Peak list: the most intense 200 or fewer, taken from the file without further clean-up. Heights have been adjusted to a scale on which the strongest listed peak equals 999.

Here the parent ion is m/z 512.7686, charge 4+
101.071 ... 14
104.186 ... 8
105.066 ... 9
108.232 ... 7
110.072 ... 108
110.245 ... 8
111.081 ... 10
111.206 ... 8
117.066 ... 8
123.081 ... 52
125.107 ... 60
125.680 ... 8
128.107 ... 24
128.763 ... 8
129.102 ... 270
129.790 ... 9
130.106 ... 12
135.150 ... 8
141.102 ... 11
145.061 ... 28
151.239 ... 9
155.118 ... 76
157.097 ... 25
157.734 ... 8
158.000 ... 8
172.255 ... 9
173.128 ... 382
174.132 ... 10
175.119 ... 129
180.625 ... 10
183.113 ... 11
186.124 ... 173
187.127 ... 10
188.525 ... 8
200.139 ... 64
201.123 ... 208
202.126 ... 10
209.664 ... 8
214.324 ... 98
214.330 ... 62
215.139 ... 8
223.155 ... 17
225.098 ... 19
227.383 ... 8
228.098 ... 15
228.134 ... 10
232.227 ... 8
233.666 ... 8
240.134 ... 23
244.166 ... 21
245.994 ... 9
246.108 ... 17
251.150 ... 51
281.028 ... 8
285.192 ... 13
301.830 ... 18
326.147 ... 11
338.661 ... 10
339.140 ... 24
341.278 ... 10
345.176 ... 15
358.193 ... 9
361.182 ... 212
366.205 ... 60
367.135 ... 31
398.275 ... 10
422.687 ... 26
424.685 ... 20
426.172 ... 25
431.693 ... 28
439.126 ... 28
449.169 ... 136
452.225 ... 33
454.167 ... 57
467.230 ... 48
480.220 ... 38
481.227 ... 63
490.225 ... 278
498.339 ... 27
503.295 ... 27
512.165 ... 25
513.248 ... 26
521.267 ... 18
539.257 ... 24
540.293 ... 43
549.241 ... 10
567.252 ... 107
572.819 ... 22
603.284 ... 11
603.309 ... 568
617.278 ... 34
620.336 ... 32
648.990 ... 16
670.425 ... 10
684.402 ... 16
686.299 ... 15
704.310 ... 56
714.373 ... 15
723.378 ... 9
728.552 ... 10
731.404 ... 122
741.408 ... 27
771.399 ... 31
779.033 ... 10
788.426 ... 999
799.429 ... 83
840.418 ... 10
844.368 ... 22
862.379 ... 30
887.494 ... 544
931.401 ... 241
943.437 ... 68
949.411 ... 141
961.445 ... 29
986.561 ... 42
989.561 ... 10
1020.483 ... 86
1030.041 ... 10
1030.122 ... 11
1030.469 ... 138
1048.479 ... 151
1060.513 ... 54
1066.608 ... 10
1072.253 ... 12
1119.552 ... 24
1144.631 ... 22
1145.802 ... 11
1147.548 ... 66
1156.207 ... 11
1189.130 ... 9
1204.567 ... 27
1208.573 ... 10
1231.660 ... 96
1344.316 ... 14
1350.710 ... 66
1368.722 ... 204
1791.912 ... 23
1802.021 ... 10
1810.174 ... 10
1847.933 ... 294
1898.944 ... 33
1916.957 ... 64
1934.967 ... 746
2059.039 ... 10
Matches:
1) LSGGDHLHSGTVVGKLEGER (99%)
Calculated monoisotopic mass: 2047.0447 Da; Mass error: +0.3 ppm; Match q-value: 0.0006; Protein match: Ribulose bisphosphate carboxylase large chain (cbbL, P54205); Residues the ladder does not order: G3-D5, G18-E19
Peak annotations: y(7) (788.426), y(19) (1934.967), y(5) (603.309), y(8) (887.494), a(2) (173.128), y(18) (1847.933), y(4) (490.225), internal VG-CO (129.102), y(3) (361.182), b(2) (201.123), y(13) (1368.722), internal GK (186.124), y(1) (175.119), y(6) (731.404), imm. H (110.072), b(6) (567.252), y(12) (1231.660), b(10)-H2O (943.437), y(13)-H2O (1350.710), y(19)-H2O (1916.957), b(10)++ (481.227), y(6)++ (366.205), internal HL (251.150), y(15)+++ (540.293), y(9) (986.561), y(7)-NH3 (771.399), internal GGDH (367.135), b(10) (961.445), internal SG (145.061), y(14)++ (741.408), internal VG (157.097), a(6) (539.257), b(3)-H2O (240.134), y(11)++ (572.819), y(11) (1144.631), internal HS (225.098), internal HL-CO (223.155), internal SGT (246.108), internal SGT-H2O (228.098), y(6)-NH3 (714.373), internal SGTV (345.176), internal VGK (285.192), internal VG-CO isotope (130.106), b(2)-H2O (183.113), a(2) isotope (174.132), b(2) isotope (202.126), internal VGKL (398.275), b(6)-H2O (549.241), internal GK isotope (187.127), b(15)++ (723.378), internal SG-CO (117.066)

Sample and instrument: The biological material was derived from Synechocystis sp. PCC 6803. The study combined ribosome profiling and deep proteomics to identify nested genes in the cyanobacterium Synechocystis sp. PCC 6803. FLAG-tagged proteins, including nested-gene products and their host-gene products, with sfGFP-FLAG as control, were expressed from a rhamnose-inducible plasmid and subjected to anti-FLAG co-immunoprecipitation in triplicate. Sample conditions: strain: PCC 6803; material: cells; genotype: wild type with plasmid pVZ322S expressing Slr1079-3xFLAG; treatment: bait: Slr1079-3xFLAG; time: 24 h after rhamnose induction; medium: CD medium (high-density cultivation); extract: anti-FLAG co-immunoprecipitation eluate. Digestion protease: trypsin. Data were collected on Q Exactive HF. The software merged each recognised isotope cluster into one peak at charge 1.